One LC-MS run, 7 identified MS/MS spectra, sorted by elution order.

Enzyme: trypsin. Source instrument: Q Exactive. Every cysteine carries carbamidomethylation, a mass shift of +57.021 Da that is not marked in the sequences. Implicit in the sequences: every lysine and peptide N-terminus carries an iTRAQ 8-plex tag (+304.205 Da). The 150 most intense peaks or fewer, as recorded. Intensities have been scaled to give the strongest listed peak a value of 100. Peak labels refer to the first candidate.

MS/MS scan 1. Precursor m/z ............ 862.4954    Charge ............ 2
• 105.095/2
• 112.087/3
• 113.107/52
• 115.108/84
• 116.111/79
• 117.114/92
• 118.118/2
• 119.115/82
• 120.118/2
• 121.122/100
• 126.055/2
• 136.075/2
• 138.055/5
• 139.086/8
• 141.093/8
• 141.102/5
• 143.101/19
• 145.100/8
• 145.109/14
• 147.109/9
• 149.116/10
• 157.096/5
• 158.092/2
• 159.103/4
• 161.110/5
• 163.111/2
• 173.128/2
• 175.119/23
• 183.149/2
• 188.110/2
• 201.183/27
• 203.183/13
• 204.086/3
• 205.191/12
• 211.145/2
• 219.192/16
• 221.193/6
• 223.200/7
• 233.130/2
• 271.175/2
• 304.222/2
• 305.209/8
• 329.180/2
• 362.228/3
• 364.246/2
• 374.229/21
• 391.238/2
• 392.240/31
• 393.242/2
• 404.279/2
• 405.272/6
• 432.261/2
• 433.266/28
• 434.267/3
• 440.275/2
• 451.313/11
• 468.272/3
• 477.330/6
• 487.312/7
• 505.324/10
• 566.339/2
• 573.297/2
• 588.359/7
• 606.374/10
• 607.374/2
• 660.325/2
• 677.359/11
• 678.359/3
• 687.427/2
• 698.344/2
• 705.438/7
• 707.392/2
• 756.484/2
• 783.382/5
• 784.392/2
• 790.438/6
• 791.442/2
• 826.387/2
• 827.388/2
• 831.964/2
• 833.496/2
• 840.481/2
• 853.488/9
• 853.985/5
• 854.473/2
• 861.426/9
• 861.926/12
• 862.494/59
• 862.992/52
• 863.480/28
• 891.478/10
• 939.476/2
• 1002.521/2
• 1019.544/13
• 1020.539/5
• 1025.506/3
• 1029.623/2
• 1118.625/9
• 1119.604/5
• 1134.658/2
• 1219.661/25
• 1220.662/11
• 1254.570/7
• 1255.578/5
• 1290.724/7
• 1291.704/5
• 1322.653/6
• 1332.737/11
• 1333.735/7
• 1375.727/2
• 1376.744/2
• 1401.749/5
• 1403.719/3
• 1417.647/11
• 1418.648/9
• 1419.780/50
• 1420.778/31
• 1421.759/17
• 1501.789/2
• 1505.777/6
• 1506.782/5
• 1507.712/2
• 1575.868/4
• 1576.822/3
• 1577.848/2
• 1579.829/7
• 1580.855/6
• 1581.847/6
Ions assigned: y1 +R = 175.12, y4 +GSL = 432.26, y7 +SGT = 677.36, y8 +I = 790.44, y9 +T = 891.48, y10 +Q = 1019.54, y11 +V = 1118.63, y12 +T = 1219.66, y13 +I = 1332.74, b1 +S = 392.24, b2 +I = 505.32, b3 +T = 606.37, b4 +V = 705.44, b5 +Q = 833.50, b8 +TIS = 1134.66, y1-NH3 = 158.09, y2-NH3 = 271.18, y6-NH3 = 573.30, y7-NH3 = 660.33, y10-NH3 = 1002.52, b2-H2O = 487.31, b3-H2O = 588.36, b4-H2O = 687.43, b7-H2O = 1029.62, b12-NH3 = 1419.78, a1 = 364.25, a2 = 477.33, prec-H2O^2 = 853.49, prec^2 = 862.49, internal-TVQ = 329.18, R-NH3 immonium = 112.09, intact tag = 305.21, reporter = 113.11, reporter = 115.11, reporter = 116.11, reporter = 117.11, reporter = 118.12, reporter = 119.12, reporter = 120.12, reporter = 121.12, b1 13C = 393.24, b3 13C = 607.37, y7 13C = 678.36, y8 13C = 791.44, prec-H2O^2 13C = 853.99, prec^2 13C = 862.99, y10 13C = 1020.54, y12 13C = 1220.66, y13 13C = 1333.74, b12-NH3 13C = 1420.78
Best match: SITVQTISGTGSLR, probability 0.99
Calculated monoisotopic mass: 1722.9783 Da
Precursor mass error: -1.2 ppm
Backbone bonds with an ion: 10 of 13
From protein: Aspartate aminotransferase (GOT2, A0A7R5U4W7)
Observed mass: 1722.976 Da

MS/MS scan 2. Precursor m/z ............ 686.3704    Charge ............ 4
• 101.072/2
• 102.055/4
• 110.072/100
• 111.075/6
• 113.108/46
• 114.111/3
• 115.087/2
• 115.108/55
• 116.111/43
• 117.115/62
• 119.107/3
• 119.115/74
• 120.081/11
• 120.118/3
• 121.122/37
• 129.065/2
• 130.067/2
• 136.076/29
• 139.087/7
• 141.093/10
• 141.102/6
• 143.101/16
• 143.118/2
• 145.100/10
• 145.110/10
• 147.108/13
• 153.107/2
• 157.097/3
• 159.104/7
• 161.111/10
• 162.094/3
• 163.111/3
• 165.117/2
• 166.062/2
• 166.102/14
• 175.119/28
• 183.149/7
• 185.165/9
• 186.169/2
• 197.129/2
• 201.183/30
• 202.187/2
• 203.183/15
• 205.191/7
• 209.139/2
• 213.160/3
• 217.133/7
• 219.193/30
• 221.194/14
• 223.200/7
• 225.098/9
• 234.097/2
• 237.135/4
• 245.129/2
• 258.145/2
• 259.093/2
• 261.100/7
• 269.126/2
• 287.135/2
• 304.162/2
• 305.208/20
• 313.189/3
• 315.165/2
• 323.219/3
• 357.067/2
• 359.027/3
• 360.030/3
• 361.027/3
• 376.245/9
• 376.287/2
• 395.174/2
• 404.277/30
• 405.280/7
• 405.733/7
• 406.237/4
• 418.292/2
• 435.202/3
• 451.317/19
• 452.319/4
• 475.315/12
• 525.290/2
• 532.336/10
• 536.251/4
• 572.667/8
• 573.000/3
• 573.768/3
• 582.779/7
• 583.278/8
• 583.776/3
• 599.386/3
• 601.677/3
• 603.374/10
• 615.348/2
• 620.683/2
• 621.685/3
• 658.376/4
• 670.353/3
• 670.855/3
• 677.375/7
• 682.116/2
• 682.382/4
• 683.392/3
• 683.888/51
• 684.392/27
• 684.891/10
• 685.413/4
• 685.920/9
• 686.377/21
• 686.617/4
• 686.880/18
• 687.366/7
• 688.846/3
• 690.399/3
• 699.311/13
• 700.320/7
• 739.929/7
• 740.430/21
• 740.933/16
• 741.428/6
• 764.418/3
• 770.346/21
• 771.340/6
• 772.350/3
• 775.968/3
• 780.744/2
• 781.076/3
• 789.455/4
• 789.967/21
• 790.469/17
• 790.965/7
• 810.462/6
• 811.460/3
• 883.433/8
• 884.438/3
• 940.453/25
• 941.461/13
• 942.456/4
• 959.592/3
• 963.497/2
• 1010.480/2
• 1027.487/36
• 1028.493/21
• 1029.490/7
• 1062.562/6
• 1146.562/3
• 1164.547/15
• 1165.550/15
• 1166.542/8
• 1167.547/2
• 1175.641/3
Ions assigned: y1 +R = 175.12, y2 +E = 304.16, y3 +M = 435.20, y4 +T = 536.25, y5 +Y = 699.31, y6 +A = 770.35, y7 +L = 883.43, y8 +G = 940.45, y9 +S = 1027.49, y10 +H = 1164.55, y10^2 = 582.78, y12^2 +IV = 688.85, b1 +V = 404.28, b2 +A = 475.32, b3 +G = 532.34, b4 +A = 603.37, b5 +S = 690.40, b8^2 +EKD = 683.89, b9^2 +I = 740.43, b10^2 +V = 789.97, b11^3 +H = 572.67, b12^3 +S = 601.68, b13^3 +G = 620.68, b14^3 +L = 658.38, y2-NH3 = 287.14, y10-H2O^2 = 573.77, a1 = 376.29, prec-NH3^4 = 682.12, internal-AG-CO = 101.07, internal-AG = 129.07, internal-IV-CO = 185.17, internal-VH-CO = 209.14, internal-IV = 213.16, internal-HS = 225.10, internal-VH = 237.14, internal-SGL = 258.15, internal-EKD = 677.38, E immonium = 102.06, H immonium = 110.07, Y immonium = 136.08, reporter = 113.11, reporter = 114.11, reporter = 115.11, reporter = 116.11, reporter = 117.12, reporter = 119.11, reporter = 119.12, reporter = 120.12, reporter = 121.12, H immonium 13C = 111.08, internal-IV-CO 13C = 186.17, b1 13C = 405.28, b11^3 13C = 573.00, y10^2 13C = 583.28, y10^2 13C2 = 583.78, b8^2 13C = 684.39, b8^2 13C2 = 684.89, y5 13C = 700.32, b9^2 13C = 740.93, b9^2 13C2 = 741.43, b10^2 13C = 790.47, b10^2 13C2 = 790.97, y7 13C = 884.44, y8 13C = 941.46, y8 13C2 = 942.46, y9 13C = 1028.49, y9 13C2 = 1029.49, y10 13C = 1165.55
Best match: VAGASEKDIVHSGLAYTMER, probability 0.99
Calculated monoisotopic mass: 2741.4632 Da
Precursor mass error: -3.9 ppm
Backbone bonds with an ion: 17 of 19
From protein: Glutamate dehydrogenase (GDH1b, A0A8K2AH81)
Observed mass: 2741.452 Da

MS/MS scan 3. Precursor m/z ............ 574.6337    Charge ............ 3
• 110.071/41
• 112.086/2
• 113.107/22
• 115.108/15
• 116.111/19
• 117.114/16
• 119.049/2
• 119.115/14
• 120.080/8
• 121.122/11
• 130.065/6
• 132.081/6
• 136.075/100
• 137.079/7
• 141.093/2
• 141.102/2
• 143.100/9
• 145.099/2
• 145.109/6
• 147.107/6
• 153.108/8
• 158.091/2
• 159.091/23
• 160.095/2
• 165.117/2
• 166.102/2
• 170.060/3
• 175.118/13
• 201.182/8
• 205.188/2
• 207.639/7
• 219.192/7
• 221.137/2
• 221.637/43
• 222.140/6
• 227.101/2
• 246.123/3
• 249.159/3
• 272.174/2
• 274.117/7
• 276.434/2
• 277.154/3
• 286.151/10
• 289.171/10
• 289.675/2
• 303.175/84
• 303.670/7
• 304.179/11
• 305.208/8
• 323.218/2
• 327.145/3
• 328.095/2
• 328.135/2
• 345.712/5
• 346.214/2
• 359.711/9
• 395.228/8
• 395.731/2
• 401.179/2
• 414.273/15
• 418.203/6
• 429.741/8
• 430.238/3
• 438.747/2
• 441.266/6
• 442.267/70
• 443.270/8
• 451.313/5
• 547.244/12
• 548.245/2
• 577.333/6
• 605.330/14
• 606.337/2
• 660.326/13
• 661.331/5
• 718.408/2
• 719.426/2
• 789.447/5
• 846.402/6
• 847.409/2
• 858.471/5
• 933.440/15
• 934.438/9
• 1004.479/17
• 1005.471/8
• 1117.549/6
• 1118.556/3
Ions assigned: y1 +R = 175.12, y2 +Q = 303.18, y3 +D = 418.20, y4 +E = 547.24, y5 +I = 660.33, y6 +W = 846.40, y7 +S = 933.44, y8 +A = 1004.48, y9 +L = 1117.55, b1 +H = 442.27, b1^2 = 221.64, b2 +Y = 605.33, b3 +L = 718.41, b3^2 = 359.71, b4 +A = 789.45, b4^2 = 395.23, b5^2 +S = 438.75, y1-NH3 = 158.09, y2-NH3 = 286.15, y3-NH3 = 401.18, b5-H2O = 858.47, b5-H2O^2 = 429.74, a1 = 414.27, a2 = 577.33, internal-SW-CO = 246.12, internal-YL-CO = 249.16, internal-SW = 274.12, internal-YL = 277.15, H immonium = 110.07, R-NH3 immonium = 112.09, Y immonium = 136.08, W immonium = 159.09, intact tag = 305.21, reporter = 113.11, reporter = 115.11, reporter = 116.11, reporter = 117.11, reporter = 119.12, reporter = 121.12, Y immonium 13C = 137.08, W immonium 13C = 160.10, b1^2 13C = 222.14, y2 13C = 304.18, b4^2 13C = 395.73, b1 13C = 443.27, y4 13C = 548.25, b2 13C = 606.34, y5 13C = 661.33, y6 13C = 847.41, y7 13C = 934.44, y9 13C = 1118.56
Best match: HYLASWIEDQR, probability 0.99
Calculated monoisotopic mass: 1720.8840 Da
Precursor mass error: -2.7 ppm
Backbone bonds with an ion: 10 of 10
From protein: Signal transducer and activator of transcription (STAT6, A0A345BSX0)
Observed mass: 1720.879 Da

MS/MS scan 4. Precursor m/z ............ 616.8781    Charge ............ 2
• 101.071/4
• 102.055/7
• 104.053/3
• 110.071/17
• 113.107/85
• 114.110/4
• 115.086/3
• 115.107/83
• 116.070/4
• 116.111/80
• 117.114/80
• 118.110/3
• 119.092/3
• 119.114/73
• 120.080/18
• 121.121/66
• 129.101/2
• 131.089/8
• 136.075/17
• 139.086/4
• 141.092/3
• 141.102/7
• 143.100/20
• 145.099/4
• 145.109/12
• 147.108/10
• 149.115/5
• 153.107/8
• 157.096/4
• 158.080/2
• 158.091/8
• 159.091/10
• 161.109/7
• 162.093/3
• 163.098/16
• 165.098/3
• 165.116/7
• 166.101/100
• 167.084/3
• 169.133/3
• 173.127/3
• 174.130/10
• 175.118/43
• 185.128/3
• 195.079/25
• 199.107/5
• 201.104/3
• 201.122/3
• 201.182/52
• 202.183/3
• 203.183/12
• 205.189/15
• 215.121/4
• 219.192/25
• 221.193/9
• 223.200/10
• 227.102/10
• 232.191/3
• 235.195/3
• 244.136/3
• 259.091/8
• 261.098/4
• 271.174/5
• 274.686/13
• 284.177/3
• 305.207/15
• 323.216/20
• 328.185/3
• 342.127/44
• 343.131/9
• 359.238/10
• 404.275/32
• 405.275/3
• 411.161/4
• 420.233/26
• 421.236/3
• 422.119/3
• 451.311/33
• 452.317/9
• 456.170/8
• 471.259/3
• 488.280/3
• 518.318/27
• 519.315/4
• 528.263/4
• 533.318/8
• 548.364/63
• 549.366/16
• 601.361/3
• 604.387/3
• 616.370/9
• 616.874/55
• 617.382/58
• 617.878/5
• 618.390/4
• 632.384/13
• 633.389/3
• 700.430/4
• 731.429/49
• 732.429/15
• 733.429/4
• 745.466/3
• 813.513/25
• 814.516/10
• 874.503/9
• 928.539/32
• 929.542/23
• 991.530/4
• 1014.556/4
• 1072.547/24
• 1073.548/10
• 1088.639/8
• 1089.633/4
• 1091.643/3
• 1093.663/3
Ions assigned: y1 +R = 175.12, y3 +AL = 359.24, y4 +E = 488.28, y5 +I = 601.36, y6 +V = 700.43, y7 +L = 813.51, b1 +D = 420.23, b2 +L = 533.32, b3 +V = 632.38, b4 +I = 745.47, b5 +E = 874.50, y1-NH3 = 158.09, y2-NH3 = 271.17, y4-NH3 = 471.26, a3 = 604.39, prec^2 = 616.87, E immonium = 102.06, reporter = 113.11, reporter = 114.11, reporter = 115.11, reporter = 116.11, reporter = 117.11, reporter = 118.11, reporter = 119.11, reporter = 121.12, b1 13C = 421.24, prec^2 13C = 617.38, prec^2 13C2 = 617.88, b3 13C = 633.39, y7 13C = 814.52
Best match: DLVIEALR, probability 0.99
Calculated monoisotopic mass: 1231.7443 Da
Precursor mass error: -2.1 ppm
Backbone bonds with an ion: 6 of 7
Observed mass: 1231.742 Da

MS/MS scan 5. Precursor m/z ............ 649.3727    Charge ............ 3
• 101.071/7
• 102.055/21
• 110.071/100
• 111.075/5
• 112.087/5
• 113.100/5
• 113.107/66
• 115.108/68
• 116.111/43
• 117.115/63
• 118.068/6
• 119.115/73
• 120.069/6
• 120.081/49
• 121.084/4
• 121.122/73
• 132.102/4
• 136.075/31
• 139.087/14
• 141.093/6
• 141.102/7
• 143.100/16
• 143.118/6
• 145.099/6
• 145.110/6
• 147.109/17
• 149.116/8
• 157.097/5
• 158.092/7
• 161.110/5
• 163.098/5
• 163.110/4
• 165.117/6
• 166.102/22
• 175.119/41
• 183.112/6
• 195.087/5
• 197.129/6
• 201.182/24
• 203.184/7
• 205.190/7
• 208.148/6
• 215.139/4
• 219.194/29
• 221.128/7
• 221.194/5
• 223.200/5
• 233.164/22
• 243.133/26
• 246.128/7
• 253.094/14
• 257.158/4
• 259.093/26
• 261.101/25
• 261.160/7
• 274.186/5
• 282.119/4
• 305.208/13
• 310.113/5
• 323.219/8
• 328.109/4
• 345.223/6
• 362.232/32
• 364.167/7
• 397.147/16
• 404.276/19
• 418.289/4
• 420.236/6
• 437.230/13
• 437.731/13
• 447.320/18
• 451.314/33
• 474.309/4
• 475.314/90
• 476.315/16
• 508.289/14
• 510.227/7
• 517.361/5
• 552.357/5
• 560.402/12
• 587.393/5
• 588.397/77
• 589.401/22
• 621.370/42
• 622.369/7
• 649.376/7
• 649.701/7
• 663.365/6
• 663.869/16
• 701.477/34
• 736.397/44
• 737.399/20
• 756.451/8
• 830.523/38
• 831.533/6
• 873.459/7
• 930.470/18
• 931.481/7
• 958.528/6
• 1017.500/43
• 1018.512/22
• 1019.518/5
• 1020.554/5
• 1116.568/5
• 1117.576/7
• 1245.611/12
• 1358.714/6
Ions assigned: y1 +R = 175.12, y2 +V = 274.19, y3 +A = 345.22, y4 +Y = 508.29, y5 +I = 621.37, y6 +D = 736.40, y7 +H = 873.46, y7^2 = 437.23, y8 +G = 930.47, y9 +S = 1017.50, y10 +V = 1116.57, y11 +E = 1245.61, y12 +L = 1358.71, b1 +G = 362.23, b2 +L = 475.31, b3 +I = 588.40, b4 +L = 701.48, b5 +E = 830.52, b10^2 = 663.37, y1-NH3 = 158.09, y2-NH3 = 257.16, y4-NH3^2 = 246.13, a2 = 447.32, a3 = 560.40, internal-GH = 195.09, internal-LE-CO = 215.14, internal-LE = 243.13, internal-HD = 253.09, internal-SGH = 282.12, internal-GHD = 310.11, internal-SGHD = 397.15, E immonium = 102.06, H immonium = 110.07, R-NH3 immonium = 112.09, Y immonium = 136.08, intact tag = 305.21, reporter = 113.11, reporter = 115.11, reporter = 116.11, reporter = 117.12, reporter = 119.12, reporter = 121.12, H immonium 13C = 111.08, y7^2 13C = 437.73, b2 13C = 476.32, b3 13C = 589.40, y5 13C = 622.37, y6 13C = 737.40, b5 13C = 831.53, y8 13C = 931.48, y9 13C = 1018.51, y9 13C2 = 1019.52
Best match: GLILEVSGHDIYAVR, probability 0.99
Calculated monoisotopic mass: 1945.0940 Da
Precursor mass error: +1.2 ppm
Backbone bonds with an ion: 14 of 14
From protein: Interferon regulatory factor 6 (IRF6, A0A144LKQ0)
Observed mass: 1945.096 Da

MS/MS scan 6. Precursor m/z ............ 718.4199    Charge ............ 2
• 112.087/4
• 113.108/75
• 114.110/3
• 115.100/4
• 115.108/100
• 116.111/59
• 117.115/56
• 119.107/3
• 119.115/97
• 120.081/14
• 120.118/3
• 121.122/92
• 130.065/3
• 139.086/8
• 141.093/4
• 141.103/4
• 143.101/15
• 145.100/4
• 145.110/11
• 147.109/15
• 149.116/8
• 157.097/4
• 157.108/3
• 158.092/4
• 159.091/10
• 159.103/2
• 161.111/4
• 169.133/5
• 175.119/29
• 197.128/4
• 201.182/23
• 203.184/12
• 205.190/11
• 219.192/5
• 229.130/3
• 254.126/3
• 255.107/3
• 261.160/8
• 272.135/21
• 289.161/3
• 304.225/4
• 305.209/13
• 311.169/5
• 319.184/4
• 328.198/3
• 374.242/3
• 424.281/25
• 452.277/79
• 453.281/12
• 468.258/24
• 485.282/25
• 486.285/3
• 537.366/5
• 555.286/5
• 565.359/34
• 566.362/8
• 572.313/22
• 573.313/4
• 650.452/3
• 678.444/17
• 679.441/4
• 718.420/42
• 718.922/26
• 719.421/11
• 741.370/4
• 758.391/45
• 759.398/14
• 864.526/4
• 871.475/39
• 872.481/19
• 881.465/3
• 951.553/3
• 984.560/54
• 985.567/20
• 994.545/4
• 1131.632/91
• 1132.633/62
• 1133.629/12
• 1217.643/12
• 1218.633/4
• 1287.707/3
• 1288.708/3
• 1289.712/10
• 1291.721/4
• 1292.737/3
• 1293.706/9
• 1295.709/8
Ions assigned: y1 +R = 175.12, y2 +N = 289.16, y4 +PV = 485.28, y5 +S = 572.31, y6 +W = 758.39, y7 +I = 871.48, y8 +I = 984.56, b1 +F = 452.28, b2 +I = 565.36, b3 +I = 678.44, b4 +W = 864.53, b5 +S = 951.55, y1-H2O = 157.11, y1-NH3 = 158.09, y2-NH3 = 272.14, y4-NH3 = 468.26, y5-NH3 = 555.29, y6-NH3 = 741.37, a1 = 424.28, a2 = 537.37, a3 = 650.45, prec^2 = 718.42, internal-PV-CO = 169.13, internal-PV = 197.13, internal-PVN = 311.17, R-NH3 immonium = 112.09, W immonium = 159.09, intact tag = 305.21, reporter = 113.11, reporter = 114.11, reporter = 115.11, reporter = 116.11, reporter = 117.12, reporter = 119.11, reporter = 119.12, reporter = 120.12, reporter = 121.12, b1 13C = 453.28, y4 13C = 486.29, b2 13C = 566.36, y5 13C = 573.31, b3 13C = 679.44, prec^2 13C = 718.92, prec^2 13C2 = 719.42, y6 13C = 759.40, y7 13C = 872.48, y8 13C = 985.57
Best match: FIIWSPVNR, probability 0.99
Calculated monoisotopic mass: 1434.8290 Da
Precursor mass error: -2.6 ppm
Backbone bonds with an ion: 7 of 8
Observed mass: 1434.825 Da

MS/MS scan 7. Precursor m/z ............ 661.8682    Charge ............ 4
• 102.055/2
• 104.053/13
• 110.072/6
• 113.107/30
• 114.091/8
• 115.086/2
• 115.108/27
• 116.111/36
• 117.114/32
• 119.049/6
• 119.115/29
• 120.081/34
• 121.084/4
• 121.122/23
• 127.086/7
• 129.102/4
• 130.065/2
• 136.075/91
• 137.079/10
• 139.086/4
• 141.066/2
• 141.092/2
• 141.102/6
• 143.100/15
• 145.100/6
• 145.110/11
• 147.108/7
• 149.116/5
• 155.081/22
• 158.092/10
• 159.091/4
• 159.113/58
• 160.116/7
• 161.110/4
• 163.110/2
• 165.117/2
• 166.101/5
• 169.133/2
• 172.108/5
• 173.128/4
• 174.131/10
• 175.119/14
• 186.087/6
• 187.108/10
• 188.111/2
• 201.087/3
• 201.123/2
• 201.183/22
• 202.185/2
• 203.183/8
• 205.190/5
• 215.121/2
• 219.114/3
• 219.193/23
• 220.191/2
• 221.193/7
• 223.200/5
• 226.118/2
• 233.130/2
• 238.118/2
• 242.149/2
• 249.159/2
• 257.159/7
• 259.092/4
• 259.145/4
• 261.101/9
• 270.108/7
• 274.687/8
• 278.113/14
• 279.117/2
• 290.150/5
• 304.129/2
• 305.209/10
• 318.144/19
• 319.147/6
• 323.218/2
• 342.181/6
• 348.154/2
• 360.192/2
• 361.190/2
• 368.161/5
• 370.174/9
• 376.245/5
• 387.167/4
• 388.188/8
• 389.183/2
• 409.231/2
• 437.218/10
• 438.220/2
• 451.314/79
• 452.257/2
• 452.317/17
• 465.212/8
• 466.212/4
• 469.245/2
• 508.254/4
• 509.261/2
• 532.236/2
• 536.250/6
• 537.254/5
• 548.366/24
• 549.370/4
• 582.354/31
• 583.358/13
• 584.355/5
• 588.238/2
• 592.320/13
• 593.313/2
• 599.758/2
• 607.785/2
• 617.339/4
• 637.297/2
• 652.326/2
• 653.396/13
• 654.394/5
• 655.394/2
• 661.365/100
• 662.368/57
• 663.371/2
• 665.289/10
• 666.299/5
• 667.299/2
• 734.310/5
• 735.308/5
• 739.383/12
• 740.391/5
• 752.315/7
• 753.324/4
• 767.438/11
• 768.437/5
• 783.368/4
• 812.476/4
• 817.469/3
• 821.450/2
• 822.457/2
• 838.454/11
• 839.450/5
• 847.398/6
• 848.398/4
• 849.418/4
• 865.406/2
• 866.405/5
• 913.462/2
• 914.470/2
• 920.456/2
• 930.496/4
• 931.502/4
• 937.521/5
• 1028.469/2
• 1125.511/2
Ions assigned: y1 +K = 451.31, y2 +P = 548.37, y2^2 = 274.69, y4 +YT = 812.48, b1 +A = 376.25, b3 +TD = 592.32, b4 +F = 739.38, b5 +V = 838.45, b6 +V = 937.52, E immonium = 102.06, M immonium = 104.05, Y immonium = 136.08, intact tag = 305.21, reporter = 113.11, reporter = 115.11, reporter = 116.11, reporter = 117.11, reporter = 119.12, reporter = 121.12, Y immonium 13C = 137.08, y1 13C = 452.32, y2 13C = 549.37, b4 13C = 740.39, b5 13C = 839.45
Best match: ATDFVVPGPGTLEMIYTPK, probability 0.90
Calculated monoisotopic mass: 2643.4443 Da
Precursor mass error: -0.2 ppm
Backbone bonds with an ion: 8 of 18
From protein: Isocitrate dehydrogenase 1 (idh1, A0A140ZY62)
Observed mass: 2643.444 Da